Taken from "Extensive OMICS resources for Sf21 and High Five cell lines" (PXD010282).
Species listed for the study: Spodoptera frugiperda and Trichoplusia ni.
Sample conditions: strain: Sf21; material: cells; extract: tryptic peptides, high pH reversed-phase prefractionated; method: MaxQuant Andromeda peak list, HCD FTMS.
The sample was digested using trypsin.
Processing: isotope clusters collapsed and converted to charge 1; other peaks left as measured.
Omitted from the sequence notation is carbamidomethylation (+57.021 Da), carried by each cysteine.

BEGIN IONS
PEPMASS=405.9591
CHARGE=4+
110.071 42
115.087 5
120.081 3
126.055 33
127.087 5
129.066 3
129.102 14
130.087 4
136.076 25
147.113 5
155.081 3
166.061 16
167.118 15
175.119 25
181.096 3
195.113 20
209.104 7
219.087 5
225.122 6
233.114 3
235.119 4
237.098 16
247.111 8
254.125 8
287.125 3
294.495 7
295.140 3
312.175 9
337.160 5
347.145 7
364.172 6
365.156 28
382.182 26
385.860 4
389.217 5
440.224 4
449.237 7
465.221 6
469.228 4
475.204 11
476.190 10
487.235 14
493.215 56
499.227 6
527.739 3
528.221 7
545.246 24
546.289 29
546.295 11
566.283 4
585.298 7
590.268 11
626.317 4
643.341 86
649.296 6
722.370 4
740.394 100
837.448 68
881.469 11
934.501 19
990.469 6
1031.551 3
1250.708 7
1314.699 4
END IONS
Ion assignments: 175.119 (y1 +R); 312.175 (y2 +H); 449.237 (y3 +H); 225.122 (y3^2); 546.289 (y4 +P); 643.341 (y5 +P); 740.394 (y6 +P); 837.448 (y7 +P); 934.501 (y8 +P); 1031.551 (y9 +P); 166.061 (b1 +(+27.99)-H); 237.098 (b2 +A); 365.156 (b3 +Q); 493.215 (b4 +Q); 247.111 (b4^2); 590.268 (b5 +P); 626.317 (y5-NH3); 219.087 (b2-H2O); 347.145 (b3-H2O); 475.204 (b4-H2O); 476.190 (b4-NH3); 287.125 (b5-NH3^2); 209.104 (a2); 337.160 (a3); 465.221 (a4); 167.118 (internal-PP-CO); 195.113 (internal-PP); 235.119 (internal-PH); 389.217 (internal-PPPP); 469.228 (internal-PPHH); 566.283 (internal-PPPHH); 110.071 (Imm-H)
First choice: (+27.99)-HAQQPPPPPPPHHR
Estimated probability: 85%
Chemical formula: C73H105N25O18
Monoisotopic mass: 1619.8069 Da
Precursor error: +0.2 ppm
Backbone bonds with an ion: 13 of 13
Observed mass: 1619.807 Da